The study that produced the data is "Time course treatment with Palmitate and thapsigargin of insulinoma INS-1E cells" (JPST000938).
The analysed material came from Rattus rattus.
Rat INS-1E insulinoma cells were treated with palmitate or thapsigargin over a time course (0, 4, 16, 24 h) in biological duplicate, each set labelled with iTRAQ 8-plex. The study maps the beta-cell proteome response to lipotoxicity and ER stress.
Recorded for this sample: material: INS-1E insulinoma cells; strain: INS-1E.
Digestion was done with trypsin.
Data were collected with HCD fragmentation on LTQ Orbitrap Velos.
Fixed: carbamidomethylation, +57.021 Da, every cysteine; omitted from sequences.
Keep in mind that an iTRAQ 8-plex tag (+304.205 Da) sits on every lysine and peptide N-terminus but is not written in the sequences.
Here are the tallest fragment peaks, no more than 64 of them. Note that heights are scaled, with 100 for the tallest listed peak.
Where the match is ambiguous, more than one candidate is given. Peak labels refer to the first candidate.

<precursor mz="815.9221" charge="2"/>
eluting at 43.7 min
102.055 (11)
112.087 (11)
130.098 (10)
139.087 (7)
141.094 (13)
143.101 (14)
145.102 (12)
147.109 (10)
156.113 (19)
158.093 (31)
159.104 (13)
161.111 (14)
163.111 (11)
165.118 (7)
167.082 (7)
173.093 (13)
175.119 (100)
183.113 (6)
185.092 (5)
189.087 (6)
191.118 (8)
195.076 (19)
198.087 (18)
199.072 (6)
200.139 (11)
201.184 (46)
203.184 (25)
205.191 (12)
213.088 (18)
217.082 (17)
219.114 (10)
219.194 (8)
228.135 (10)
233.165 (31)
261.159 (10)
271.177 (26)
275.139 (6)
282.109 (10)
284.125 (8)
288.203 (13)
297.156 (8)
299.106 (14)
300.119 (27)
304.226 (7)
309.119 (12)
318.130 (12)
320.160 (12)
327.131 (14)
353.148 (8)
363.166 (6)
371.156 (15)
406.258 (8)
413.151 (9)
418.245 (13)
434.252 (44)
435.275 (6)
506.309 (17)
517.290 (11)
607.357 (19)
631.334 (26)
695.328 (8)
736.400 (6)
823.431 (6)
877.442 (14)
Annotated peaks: 175.119 (y1) | 434.252 (b1) | 158.093 (y1-NH3) | 300.119 (int. SET-H2O) | 271.177 (y2-NH3) | 631.334 (b3-CH4SO) | 607.357 (y5) | 506.309 (y4) | 877.442 (b5-H2O) | 418.245 (y3-NH3) | 288.203 (y2) | 318.130 (int. SET) | 320.160 (int. TAF) | 112.087 (imm R-NH3) | 517.290 (b2-CH4SO) | 102.055 (imm E) | 695.328 (b3) | 406.258 (a1) | 435.275 (y3) | 736.400 (y6) | 823.431 (y7)
Candidate sequences: {"EM[Oxidation]NLSETAFIR": "very strong, 99%"}
Mods: oxidation on M2 | Molecular formula: C63[13C]7H115N18[15N]O23S | Precursor error: -2.6 ppm | Share of listed intensity explained: 44% | Cleavages seen: 9 of 10 | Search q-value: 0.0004 | Precursor neutral mass: 1629.830 Da | Residues the ladder does not order: M2-N3